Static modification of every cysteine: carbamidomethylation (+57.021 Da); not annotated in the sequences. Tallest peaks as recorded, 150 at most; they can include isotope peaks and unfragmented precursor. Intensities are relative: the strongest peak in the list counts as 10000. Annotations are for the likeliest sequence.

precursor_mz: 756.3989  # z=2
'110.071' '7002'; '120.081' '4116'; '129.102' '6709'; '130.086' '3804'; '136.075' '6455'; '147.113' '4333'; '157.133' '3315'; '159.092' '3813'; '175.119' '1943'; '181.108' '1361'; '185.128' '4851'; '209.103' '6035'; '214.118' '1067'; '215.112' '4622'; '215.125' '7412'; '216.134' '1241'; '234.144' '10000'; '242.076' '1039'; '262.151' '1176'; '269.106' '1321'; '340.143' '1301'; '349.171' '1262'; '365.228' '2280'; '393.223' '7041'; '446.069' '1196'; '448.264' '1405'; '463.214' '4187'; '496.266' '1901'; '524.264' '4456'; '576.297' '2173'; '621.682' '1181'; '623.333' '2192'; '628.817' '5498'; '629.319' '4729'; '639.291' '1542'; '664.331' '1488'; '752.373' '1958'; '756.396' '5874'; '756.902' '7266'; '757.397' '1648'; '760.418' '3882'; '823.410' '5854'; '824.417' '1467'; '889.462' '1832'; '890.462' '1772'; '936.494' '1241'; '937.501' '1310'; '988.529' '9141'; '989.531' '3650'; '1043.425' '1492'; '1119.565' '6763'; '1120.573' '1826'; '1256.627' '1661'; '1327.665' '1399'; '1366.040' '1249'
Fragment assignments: {"110.071": "imm H", "129.102": "y1-18", "130.086": "y1-17", "147.113": "y1", "157.133": "a2", "181.108": "int(AH-28)", "185.128": "b2", "209.103": "int(AH)", "216.134": "y2-18", "234.144": "y2", "269.106": "int(HM)", "340.143": "int(AHM)", "349.171": "y3", "365.228": "a4", "393.223": "b4", "463.214": "y4", "496.266": "a5", "524.264": "b5", "576.297": "y5", "623.333": "b6", "628.817": "y11^2+", "629.319": "y11^2+ M+1", "664.331": "y12^2+", "752.373": "b7", "756.396": "precursor^2+", "756.902": "precursor^2+ M+1", "757.397": "precursor^2+ M+2", "760.418": "y7", "823.410": "b8", "824.417": "b8 M+1", "889.462": "y8", "890.462": "y8 M+1", "936.494": "b9", "937.501": "b9 M+1", "988.529": "y9", "989.531": "y9 M+1", "1119.565": "y10", "1120.573": "y10 M+1", "1256.627": "y11", "1327.665": "y12"}
Likeliest peptide: AIAHMVEAILNDSK (0.99)
Mods: none | Chemical formula: C65H110N18O21S | Calculated monoisotopic mass: 1510.7814 Da | Mass error: +1.2 ppm | Matched intensity: 79% | Backbone bonds with an ion: 12 of 13 | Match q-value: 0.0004 | Neutral mass: 1510.783 Da

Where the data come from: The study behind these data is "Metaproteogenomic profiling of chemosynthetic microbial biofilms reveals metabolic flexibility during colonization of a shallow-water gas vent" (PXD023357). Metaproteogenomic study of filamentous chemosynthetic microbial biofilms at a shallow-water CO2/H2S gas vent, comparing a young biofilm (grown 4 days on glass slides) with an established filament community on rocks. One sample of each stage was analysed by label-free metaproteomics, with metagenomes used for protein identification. Conditions of this sample: organism: microbial mat metagenome (Epsilon- and Gammaproteobacteria); material: filamentous microbial biofilm; setting: shallow-water marine gas vent, about 3 m depth; extract: total protein, Laemmli buffer and urea, in-gel trypsin digest; method: label-free nanoLC-MS/MS, C18, Q Exactive HF, data-dependent acquisition. The protease here was trypsin.